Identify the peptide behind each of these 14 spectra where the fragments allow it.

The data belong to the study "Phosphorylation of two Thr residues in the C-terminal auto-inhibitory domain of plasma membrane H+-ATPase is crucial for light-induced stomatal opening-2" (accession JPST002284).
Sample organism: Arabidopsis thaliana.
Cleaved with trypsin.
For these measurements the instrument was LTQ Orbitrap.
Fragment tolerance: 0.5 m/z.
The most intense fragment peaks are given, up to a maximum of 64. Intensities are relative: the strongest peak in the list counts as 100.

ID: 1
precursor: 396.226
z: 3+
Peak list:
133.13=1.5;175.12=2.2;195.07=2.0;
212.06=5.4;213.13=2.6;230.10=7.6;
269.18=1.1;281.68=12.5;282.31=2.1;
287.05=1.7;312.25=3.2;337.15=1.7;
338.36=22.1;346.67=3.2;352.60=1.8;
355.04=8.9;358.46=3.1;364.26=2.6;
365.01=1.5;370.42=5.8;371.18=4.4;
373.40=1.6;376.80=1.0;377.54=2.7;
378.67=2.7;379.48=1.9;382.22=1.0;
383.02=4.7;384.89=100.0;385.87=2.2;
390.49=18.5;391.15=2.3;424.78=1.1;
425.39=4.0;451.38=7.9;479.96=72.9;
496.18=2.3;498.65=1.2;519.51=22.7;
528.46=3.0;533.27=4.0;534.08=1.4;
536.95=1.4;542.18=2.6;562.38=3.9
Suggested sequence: unknown

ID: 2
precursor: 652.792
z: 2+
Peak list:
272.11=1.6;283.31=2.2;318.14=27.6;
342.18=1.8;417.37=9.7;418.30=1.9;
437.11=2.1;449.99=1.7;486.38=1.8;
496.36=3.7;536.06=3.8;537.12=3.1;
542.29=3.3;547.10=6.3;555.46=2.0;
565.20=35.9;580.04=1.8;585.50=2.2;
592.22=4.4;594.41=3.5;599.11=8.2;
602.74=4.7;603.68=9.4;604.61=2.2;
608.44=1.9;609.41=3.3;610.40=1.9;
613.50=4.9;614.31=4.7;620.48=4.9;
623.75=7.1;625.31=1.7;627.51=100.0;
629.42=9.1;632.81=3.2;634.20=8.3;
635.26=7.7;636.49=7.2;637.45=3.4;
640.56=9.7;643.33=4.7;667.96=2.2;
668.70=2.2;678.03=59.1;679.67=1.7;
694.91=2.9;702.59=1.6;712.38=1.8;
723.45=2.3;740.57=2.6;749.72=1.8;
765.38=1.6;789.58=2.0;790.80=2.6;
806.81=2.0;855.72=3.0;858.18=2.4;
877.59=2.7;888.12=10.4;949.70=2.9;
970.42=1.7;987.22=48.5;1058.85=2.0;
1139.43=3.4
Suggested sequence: unidentified

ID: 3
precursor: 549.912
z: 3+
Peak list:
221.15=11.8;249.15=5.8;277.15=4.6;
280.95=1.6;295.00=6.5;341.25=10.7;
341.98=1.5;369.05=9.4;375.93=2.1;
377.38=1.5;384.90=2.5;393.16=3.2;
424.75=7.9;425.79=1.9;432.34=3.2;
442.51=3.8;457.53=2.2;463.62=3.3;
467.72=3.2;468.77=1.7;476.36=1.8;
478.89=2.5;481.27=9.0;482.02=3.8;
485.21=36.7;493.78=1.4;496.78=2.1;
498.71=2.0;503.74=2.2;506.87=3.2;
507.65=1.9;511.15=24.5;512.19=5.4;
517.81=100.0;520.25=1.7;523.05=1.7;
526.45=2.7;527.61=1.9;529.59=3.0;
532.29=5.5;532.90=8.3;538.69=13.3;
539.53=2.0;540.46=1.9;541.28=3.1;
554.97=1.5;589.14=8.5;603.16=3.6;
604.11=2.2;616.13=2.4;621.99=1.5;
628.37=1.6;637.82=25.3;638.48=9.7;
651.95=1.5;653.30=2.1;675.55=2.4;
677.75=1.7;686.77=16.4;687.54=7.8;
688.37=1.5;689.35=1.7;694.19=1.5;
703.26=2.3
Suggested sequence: none found

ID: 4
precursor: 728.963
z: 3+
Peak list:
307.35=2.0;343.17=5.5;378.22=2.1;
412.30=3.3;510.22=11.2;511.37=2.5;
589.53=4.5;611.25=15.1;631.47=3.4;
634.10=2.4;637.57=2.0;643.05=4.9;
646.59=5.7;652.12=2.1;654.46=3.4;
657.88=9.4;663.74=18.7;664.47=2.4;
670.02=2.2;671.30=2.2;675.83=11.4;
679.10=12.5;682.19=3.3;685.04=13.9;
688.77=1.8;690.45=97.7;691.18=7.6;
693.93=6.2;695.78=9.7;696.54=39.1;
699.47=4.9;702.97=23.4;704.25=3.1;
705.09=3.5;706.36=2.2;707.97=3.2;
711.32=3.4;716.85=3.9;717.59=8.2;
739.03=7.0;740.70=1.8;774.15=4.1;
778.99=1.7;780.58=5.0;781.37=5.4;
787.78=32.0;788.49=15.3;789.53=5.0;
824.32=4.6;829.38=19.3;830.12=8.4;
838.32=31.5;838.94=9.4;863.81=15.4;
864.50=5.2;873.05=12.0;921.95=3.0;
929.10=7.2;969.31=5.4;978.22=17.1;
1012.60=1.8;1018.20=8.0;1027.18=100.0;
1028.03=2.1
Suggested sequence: no reliable match

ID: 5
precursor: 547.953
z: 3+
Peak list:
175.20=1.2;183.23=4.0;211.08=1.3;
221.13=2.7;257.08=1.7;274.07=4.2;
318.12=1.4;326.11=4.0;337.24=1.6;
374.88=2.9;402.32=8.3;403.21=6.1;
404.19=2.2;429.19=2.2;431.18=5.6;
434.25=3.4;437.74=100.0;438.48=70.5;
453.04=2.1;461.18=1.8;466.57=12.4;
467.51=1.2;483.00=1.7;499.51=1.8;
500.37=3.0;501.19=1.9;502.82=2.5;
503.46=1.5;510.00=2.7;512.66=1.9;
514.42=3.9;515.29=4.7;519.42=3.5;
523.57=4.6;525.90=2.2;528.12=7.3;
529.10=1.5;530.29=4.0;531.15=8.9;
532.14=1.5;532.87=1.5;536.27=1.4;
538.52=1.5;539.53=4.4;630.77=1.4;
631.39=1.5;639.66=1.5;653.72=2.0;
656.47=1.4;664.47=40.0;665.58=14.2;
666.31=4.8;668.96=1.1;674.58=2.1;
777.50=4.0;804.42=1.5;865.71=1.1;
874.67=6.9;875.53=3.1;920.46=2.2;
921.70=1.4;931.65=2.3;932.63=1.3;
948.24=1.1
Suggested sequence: no confident match

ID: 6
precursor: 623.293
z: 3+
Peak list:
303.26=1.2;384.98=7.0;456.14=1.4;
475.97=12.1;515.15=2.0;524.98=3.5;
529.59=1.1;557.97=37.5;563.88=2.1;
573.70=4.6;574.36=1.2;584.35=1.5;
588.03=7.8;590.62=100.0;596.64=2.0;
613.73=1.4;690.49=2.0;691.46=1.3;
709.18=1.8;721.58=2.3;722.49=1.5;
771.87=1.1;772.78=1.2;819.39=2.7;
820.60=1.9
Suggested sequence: not identified

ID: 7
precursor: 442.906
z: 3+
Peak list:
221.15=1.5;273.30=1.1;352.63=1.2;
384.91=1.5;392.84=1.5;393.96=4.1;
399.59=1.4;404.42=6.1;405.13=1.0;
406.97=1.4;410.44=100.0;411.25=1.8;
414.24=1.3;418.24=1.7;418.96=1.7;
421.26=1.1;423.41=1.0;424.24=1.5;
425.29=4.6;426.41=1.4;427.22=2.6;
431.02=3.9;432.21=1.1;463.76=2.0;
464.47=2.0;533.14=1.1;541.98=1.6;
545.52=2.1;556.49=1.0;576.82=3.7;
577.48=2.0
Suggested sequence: SSKAS[+79.9663]LKIEGVK
Estimated probability: 0.40
Close rivals: SS[+79.9663]KASLKIEGVK (0.25); S[+79.9663]SKASLKIEGVK (0.25)
What each peak is, assuming the first:
| m/z | ion |
|---|---|
| 410.44 | prec-H3PO4+++ |
| 393.96 | y7++ |
| 576.82 | y10++ |
| 545.52 | y5 |

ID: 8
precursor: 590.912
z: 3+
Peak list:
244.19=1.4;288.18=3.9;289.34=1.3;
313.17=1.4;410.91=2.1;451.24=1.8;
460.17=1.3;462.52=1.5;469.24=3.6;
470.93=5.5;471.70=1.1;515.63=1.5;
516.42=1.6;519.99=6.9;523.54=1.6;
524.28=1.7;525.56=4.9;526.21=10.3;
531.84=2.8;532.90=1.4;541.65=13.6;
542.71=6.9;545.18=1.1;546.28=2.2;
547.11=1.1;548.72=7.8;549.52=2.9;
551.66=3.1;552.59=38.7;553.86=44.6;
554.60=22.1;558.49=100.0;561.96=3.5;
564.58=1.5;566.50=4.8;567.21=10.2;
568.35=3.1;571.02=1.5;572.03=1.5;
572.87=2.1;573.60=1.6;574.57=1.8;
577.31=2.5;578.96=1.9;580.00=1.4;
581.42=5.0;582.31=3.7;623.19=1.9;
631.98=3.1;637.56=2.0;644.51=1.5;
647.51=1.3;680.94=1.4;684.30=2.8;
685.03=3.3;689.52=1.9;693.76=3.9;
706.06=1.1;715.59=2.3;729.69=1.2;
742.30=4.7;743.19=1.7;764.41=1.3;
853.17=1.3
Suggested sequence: RSS[+79.9663]SS[+79.9663]PRESGYELR
Estimated probability: 0.50
Close rivals: RSSS[+79.9663]S[+79.9663]PRESGYELR (0.05)
What each peak is, assuming the first:
| m/z | ion |
|---|---|
| 558.49 | prec-H3PO4+++ |
| 553.86 | y9++ |
| 567.21 | b5-H3PO4 |
| 742.30 | b12++ |
| 288.18 | y2 |
| 631.98 | y11-H3PO4++ |
| 568.35 | b5-H3PO4 M+1 |
| 715.59 | y12-H3PO4++ |

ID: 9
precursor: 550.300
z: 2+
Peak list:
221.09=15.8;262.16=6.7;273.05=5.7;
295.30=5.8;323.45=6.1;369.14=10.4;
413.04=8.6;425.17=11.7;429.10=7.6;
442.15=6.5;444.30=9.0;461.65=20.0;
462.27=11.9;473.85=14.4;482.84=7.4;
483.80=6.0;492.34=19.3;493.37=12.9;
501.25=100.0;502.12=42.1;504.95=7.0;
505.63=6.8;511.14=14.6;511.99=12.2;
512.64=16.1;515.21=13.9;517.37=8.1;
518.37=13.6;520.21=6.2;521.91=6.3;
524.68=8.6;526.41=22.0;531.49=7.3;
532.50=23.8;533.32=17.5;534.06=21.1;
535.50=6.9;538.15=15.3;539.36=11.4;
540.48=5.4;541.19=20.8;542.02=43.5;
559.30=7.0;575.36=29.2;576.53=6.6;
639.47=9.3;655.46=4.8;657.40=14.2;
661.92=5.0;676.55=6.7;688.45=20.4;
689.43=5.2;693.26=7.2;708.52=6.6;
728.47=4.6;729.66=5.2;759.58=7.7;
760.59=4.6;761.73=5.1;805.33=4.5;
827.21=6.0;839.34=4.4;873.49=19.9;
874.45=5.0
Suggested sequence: no peptide assigned

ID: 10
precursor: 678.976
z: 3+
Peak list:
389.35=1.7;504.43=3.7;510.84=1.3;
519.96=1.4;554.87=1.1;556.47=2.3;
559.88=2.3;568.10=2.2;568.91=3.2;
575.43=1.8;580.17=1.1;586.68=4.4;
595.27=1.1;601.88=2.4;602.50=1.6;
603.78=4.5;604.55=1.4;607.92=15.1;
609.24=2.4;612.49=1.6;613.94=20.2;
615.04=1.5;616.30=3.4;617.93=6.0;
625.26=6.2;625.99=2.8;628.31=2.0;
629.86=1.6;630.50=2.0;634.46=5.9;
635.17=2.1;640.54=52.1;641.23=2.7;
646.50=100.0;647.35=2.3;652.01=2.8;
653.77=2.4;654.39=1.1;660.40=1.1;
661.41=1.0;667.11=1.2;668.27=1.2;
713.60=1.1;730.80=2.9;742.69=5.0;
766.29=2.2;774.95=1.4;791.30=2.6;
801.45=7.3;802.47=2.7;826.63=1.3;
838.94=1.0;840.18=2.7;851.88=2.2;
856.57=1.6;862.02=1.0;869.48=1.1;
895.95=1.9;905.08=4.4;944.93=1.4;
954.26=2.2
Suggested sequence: KAS[+79.9663]SGS[+79.9663]ADRDVILADLEK
Estimated probability: 0.45
Close rivals: KASS[+79.9663]GS[+79.9663]ADRDVILADLEK (0.40); KAS[+79.9663]S[+79.9663]GSADRDVILADLEK (0.15)
What each peak is, assuming the first:
| m/z | ion |
|---|---|
| 646.50 | prec-H3PO4+++ |
| 801.45 | y7 |
| 625.26 | b12-H3PO4++ |
| 617.93 | b11++ |
| 905.08 | y17-H3PO4++ |
| 568.91 | b11-H3PO4++ |
| 730.80 | b13++ |
| 802.47 | y7 M+1 |

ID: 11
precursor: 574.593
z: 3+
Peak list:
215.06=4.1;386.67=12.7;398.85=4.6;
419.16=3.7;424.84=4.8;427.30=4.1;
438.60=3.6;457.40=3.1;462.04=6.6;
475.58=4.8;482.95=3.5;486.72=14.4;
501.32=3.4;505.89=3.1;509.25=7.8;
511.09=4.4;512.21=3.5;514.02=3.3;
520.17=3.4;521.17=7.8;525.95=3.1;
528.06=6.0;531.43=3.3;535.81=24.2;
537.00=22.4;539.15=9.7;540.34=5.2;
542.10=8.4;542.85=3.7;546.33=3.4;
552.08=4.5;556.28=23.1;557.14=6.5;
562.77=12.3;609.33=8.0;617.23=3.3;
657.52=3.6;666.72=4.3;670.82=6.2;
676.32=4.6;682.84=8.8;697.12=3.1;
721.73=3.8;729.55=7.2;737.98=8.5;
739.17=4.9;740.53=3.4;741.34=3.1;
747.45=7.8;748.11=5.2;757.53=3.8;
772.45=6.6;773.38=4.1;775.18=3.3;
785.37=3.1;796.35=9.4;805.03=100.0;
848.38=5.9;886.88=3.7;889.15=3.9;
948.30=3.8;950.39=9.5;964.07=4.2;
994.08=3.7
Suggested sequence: [+42.0106]-ADES[+79.9663]PKSIYDFTVK
Estimated probability: 0.90
Close rivals: [+42.0106]-ADESPKS[+79.9663]IYDFTVK (0.05)
What each peak is, assuming the first:
| m/z | ion |
|---|---|
| 805.03 | y13++ |
| 486.72 | y8++ |
| 386.67 | y6++ |
| 950.39 | b8 |
| 796.35 | y13-NH3++ or y13-H2O++ |
| 682.84 | y11++ |
| 609.33 | y5 |
| 747.45 | y12++ |
| 772.45 | y6 |
| 773.38 | y6 M+1 |

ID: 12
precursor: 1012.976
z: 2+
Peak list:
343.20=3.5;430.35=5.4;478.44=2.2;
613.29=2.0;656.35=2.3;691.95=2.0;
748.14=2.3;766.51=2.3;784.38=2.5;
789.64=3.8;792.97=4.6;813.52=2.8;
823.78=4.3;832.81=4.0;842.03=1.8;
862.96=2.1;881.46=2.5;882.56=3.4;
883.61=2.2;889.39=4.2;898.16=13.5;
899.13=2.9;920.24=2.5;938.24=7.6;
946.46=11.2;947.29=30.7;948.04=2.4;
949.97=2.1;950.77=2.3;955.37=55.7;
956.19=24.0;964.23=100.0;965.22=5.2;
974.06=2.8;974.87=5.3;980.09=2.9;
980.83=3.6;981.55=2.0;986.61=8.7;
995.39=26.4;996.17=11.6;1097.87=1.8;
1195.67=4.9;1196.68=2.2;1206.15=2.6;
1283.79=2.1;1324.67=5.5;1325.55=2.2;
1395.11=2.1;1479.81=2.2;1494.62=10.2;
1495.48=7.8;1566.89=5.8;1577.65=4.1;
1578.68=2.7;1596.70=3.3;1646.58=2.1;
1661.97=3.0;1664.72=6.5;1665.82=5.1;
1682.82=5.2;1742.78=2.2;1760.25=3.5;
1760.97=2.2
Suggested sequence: HQPLHSLS[+79.9663]SQEGLTSPIN
Estimated probability: 0.60
Close rivals: HQPLHSLSS[+79.9663]QEGLTSPIN (0.30); HQPLHS[+79.9663]LSSQEGLTSPIN (0.10)
What each peak is, assuming the first:
| m/z | ion |
|---|---|
| 964.23 | prec-H3PO4++ |
| 947.29 | b17++ |
| 898.16 | b17-H3PO4++ |
| 1494.62 | b13 |
| 1495.48 | b13 M+1 |
| 1324.67 | b11 |
| 430.35 | y4 |
| 1682.82 | b15 |
| 792.97 | b15-H3PO4++ |
| 343.20 | y3 |
| 882.56 | b8-H3PO4 |
| 1661.97 | y16-H3PO4 |
| 1325.55 | b11 M+1 |
| 1742.78 | y16-NH3 |
| 883.61 | b8-H3PO4 M+1 |
| 1283.79 | b12-H3PO4 |

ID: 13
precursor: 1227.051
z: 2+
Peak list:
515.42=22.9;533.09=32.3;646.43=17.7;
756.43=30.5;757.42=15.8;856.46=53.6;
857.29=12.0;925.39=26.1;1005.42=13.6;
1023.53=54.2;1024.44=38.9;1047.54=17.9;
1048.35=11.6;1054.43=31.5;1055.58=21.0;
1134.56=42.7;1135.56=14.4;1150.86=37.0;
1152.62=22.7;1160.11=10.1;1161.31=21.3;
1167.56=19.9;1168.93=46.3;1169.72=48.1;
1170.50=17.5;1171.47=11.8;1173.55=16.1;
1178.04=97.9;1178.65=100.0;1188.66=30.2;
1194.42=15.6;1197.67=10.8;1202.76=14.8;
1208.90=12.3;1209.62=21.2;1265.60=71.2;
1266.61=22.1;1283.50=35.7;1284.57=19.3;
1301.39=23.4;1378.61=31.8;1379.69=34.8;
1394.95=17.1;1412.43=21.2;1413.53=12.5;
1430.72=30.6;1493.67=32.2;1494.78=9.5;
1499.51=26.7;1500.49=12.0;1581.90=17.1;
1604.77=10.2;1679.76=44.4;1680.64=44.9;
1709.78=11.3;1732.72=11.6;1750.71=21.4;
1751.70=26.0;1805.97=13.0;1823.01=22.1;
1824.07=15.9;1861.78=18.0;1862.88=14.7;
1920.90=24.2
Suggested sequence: ETESQQAGEDLLES[+79.9663]PLLQEEK
Estimated probability: 0.99
What each peak is:
| m/z | ion |
|---|---|
| 1178.04 | prec-H3PO4++ |
| 1265.60 | y10 |
| 1023.53 | y8 |
| 856.46 | y7 |
| 1680.64 | y14 M+1 |
| 1679.76 | y14 |
| 1024.44 | y8 M+1 |
| 1283.50 | b12-H2O |
| 533.09 | y4 |
| 1493.67 | y12 |
| 1378.61 | y11 |
| 1054.43 | y9-H3PO4 |
| 1430.72 | b13 |
| 756.43 | b7-H2O |
| 1188.66 | b11 |
| 1499.51 | b14-H3PO4 |
| 925.39 | y8-H3PO4 |
| 1751.70 | y15 M+1 |
| 1920.90 | b17 |
| 1301.39 | b12 |
| 1152.62 | y9 |
| 1823.01 | b17-H3PO4 |
| 1266.61 | y10 M+1 |
| 1750.71 | y15 |
| 1055.58 | y9-H3PO4 M+1 |
| 1167.56 | y10-H3PO4 |
| 1861.78 | y16-NH3 |
| 646.43 | y5 |
| 1581.90 | y14-H3PO4 |
| 1824.07 | b17-H3PO4 M+1 |
| 1862.88 | y16-NH3 M+1 |
| 1005.42 | y8-H2O |
| 1500.49 | b14-H3PO4 M+1 |
| 857.29 | y7 M+1 |
| 1732.72 | y15-H2O |
| 1709.78 | b16-H3PO4 |
| 1604.77 | y13-H2O |
| 1494.78 | y12 M+1 |

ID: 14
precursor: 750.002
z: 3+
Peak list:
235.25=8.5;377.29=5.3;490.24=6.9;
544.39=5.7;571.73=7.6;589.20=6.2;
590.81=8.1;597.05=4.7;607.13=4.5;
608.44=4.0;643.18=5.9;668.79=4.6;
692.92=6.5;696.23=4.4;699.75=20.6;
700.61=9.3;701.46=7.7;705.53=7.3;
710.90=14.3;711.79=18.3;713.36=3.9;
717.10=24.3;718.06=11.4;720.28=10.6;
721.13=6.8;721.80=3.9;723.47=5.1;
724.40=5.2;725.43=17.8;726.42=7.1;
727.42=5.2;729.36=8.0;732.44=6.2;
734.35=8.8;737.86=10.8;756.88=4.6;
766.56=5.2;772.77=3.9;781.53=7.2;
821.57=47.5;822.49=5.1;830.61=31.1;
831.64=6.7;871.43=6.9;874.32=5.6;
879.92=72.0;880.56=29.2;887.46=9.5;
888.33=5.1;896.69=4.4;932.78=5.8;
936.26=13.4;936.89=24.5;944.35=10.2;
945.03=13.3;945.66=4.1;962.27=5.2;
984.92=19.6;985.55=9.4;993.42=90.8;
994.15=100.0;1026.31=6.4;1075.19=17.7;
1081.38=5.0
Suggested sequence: VYNLVEEEGSLES[+79.9663]DDDKVK
Estimated probability: 0.60
Close rivals: VYNLVEEEGS[+79.9663]LESDDDKVK (0.30)
What each peak is, assuming the first:
| m/z | ion |
|---|---|
| 993.42 | y17++ |
| 879.92 | y15++ |
| 821.57 | y14-H2O++ |
| 830.61 | y14++ |
| 880.56 | b15++ |
| 936.89 | y16++ |
| 984.92 | y17-NH3++ or y17-H2O++ |
| 1075.19 | y18++ |
| 944.35 | y17-H3PO4++ |
| 887.46 | y16-H3PO4++ |
| 235.25 | a2 |
| 781.53 | y14-H3PO4++ |
| 490.24 | b4 |
| 589.20 | b5 |
| 377.29 | b3 |